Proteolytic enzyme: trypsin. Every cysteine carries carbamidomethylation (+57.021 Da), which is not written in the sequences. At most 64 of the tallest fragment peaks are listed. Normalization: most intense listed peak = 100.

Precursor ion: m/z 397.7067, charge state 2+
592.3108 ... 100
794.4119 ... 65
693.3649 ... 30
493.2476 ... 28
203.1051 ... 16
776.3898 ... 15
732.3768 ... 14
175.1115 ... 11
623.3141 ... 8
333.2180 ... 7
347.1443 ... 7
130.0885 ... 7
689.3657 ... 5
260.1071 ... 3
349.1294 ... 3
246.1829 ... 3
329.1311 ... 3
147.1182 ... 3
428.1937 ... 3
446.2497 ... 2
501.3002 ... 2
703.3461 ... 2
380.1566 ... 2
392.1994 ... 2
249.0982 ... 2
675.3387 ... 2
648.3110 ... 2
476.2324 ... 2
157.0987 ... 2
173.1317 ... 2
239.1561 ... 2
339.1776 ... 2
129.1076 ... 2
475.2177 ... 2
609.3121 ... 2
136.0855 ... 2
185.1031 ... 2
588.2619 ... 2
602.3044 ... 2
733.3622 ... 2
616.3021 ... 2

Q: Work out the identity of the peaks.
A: 246.1829 -> y2 +VK | 333.2180 -> y3 +S | 493.2476 -> y4 +C | 592.3108 -> y5 +V | 693.3649 -> y6 +T | 203.1051 -> b2 +TT | 648.3110 -> b6 | 130.0885 -> y1-NH3 | 675.3387 -> y6-H2O | 175.1115 -> a2 | 794.4119 -> p | 260.1071 -> VC internal

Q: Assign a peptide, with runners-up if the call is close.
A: TTVCSVK - 0.99